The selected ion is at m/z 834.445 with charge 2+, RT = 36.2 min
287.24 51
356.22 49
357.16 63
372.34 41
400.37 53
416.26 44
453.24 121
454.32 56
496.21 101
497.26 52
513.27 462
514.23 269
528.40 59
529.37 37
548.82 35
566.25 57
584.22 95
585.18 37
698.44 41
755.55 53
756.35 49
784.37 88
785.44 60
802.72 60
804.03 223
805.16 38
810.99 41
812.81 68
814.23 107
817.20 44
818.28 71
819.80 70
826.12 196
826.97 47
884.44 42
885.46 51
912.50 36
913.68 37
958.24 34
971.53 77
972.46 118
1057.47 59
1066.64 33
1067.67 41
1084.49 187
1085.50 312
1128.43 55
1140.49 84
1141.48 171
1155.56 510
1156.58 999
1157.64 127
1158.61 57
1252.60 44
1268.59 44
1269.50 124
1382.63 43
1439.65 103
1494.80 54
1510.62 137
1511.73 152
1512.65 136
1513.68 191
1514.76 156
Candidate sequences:
* [TMT6plex]-GLQC[Nethylmaleimide]QSLAPPSGR (confidence 99%)
Molecular formula: C68[13C]4H119N20[15N]O22S
Theoretical neutral mass: 1666.8664 Da
Intensity explained: 31%
Source protein: Putative ribosome-binding factor A, mitochondrial (Rbfa, Q6P3B9)
Taxon: Mus musculus
Order not fixed by the main ion series: P10-R13
Identified fragments:
mz,ion
1155.56,b8
513.27,y5
1084.49,b7
496.21,y5-NH3
584.22,y6
784.37,y8
1140.49,y10
971.53,b6
528.40,b3
566.25,y6-H2O
400.37,b2
287.24,b1
756.35,b4
1268.59,y11
416.26,y4
1252.60,b9
884.44,b5
372.34,a2
585.18,y6 M+1
912.50,y9
1066.64,b7-H2O

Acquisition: Sample source (organism): Mus musculus. Protease: trypsin. Spectra from LTQ Orbitrap Velos, fragmentation method CID. Fragment m/z values are accurate only to about 0.5.